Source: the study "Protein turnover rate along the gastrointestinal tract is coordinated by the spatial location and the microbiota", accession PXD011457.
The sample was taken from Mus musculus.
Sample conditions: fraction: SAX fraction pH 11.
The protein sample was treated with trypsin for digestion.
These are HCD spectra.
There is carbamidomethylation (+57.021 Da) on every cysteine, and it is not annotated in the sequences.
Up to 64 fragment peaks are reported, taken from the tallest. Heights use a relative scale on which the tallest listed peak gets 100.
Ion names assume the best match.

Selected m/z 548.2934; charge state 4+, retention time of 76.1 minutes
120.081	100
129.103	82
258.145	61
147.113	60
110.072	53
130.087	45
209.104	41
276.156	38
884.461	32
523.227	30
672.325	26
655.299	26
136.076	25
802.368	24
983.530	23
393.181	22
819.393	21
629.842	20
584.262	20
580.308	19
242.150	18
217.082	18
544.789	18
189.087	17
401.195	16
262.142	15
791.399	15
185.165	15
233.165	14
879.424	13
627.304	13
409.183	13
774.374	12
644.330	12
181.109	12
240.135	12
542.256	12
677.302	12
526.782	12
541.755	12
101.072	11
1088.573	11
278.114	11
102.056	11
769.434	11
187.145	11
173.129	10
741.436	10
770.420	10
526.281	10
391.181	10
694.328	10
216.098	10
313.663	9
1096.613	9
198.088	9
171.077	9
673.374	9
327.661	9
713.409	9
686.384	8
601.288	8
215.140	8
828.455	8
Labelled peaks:
y(1) +K: 147.113
y(2) +E: 276.156
y(3) +D: 391.181
y(11)(2+): 580.308
y(12)(2+) +V: 629.842
y(13)(2+) +L: 686.384
b(5): 601.288
b(6) +A: 672.325
b(7) +F: 819.393
y(1)-H2O: 129.103
y(1)-NH3: 130.087
y(2)-H2O: 258.145
b(5)-NH3: 584.262
b(6)-NH3: 655.299
b(6)-H2O(2+): 327.661
b(7)-NH3: 802.368
b(7)-H2O(2+): 401.195
a(1): 101.072
a(6): 644.330
a(7): 791.399
internal NT-H2O: 198.088
internal NT: 216.098
Imm-E: 102.056
Imm-F: 120.081
Rank 1: QMRQGAFLVNTARGGLVDEK (fairly high, 90%)
Modifications: none
Chemical formula: C93H156N30O29S
Theoretical neutral mass: 2189.1375 Da
Explained intensity: 52%
Backbone bonds with an ion: 8 of 19
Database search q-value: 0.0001
Species: Mus musculus
Order taken from the database: Q1-G5, N10-V17
Another precursor seems to contribute: HAAENPGKYNILGTNTIMDK/4 at m/z 547.53, with b(2) 209.104, y(2) 262.142, y(3) 393.181, b(4) 409.183, b(5) 523.227, b(7) 677.302, y(8) 879.424